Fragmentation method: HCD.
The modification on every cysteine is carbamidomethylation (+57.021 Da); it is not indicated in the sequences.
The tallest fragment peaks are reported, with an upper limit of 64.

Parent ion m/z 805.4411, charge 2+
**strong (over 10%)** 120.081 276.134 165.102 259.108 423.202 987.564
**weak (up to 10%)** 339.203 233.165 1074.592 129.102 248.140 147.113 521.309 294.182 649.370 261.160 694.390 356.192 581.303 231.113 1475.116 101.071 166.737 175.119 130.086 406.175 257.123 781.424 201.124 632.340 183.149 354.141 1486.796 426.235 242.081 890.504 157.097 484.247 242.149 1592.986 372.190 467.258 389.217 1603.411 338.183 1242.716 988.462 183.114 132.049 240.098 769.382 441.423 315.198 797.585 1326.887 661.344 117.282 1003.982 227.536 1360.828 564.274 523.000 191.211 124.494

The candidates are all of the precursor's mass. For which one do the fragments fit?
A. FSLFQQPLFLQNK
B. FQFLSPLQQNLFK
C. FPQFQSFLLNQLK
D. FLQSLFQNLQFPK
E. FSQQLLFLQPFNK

Candidate B.

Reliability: almost certain, 99%
Ion assignments: 101.071 [immonium Q]; 120.081 [immonium F]; 129.102 [y1-H2O]; 130.086 [y1-NH3]; 147.113 [y1]; 183.114 [int LS-H2O]; 201.124 [int LS]; 233.165 [int FL-CO]; 242.149 [int LQ]; 248.140 [a2]; 257.123 [int QQ]; 259.108 [b2-NH3]; 261.160 [int FL]; 276.134 [b2]; 294.182 [y2]; 339.203 [int PLQ]; 356.192 [int QNL]; 389.217 [y6 2+]; 406.175 [b3-NH3]; 423.202 [b3]; 426.235 [int SPLQ]; 467.258 [int PLQQ]; 521.309 [y4]; 581.303 [int PLQQN]; 632.340 [y5-NH3]; 649.370 [y5]; 694.390 [int PLQQNL]; 890.504 [y7]; 987.564 [y8]; 1074.592 [y9]